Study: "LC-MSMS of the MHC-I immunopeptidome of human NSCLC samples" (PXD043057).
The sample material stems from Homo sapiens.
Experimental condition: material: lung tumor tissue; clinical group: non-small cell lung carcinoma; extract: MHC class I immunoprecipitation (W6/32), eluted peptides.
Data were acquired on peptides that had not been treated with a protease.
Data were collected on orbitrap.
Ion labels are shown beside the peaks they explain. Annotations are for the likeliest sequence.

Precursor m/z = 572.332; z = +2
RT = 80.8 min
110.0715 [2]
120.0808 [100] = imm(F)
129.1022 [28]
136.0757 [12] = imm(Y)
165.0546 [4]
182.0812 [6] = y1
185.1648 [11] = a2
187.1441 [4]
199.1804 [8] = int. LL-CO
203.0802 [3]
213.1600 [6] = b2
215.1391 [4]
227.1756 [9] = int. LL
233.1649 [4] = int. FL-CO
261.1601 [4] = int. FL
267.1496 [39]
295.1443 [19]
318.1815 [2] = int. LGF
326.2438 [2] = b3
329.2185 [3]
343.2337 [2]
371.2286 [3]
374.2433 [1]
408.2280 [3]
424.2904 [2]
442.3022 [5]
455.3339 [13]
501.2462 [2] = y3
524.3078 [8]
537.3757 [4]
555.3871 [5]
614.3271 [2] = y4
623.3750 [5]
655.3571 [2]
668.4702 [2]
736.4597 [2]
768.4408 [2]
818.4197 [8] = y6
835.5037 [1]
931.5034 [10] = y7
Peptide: VLLGFLYRY
Conf.: very strong, 99%
Share of listed intensity explained: 53% | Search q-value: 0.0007 | Protein match: Cytochrome b5 type B (CYB5B, O43169) | Taxon: Homo sapiens